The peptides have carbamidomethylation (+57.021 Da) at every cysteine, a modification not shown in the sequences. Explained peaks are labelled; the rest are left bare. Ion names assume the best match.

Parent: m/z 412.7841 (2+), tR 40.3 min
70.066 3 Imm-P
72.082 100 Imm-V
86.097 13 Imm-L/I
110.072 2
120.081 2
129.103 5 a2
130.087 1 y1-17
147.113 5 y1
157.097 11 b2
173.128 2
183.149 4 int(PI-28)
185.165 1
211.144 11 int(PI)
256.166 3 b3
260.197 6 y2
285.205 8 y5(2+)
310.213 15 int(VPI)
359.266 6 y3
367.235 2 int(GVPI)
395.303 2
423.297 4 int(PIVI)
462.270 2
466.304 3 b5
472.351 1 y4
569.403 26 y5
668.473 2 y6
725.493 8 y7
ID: VGVPIVIK
Match probability: 99%
Modifications: none | Molecular formula: C40H73N9O9 | Share of listed intensity explained: 95% | Backbone bonds with an ion: 7 of 7 | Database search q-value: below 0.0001 | From protein: Phosphoribosylamine--glycine ligase (purD, A0A6L9JXX3) | Position in protein: 138-145 | Stretches of unproven order: none

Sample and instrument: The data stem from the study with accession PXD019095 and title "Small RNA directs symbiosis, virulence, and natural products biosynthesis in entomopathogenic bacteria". Taxon: Photorhabdus laumondii. The sample was digested using trypsin. Mass spectrometer used: Q Exactive.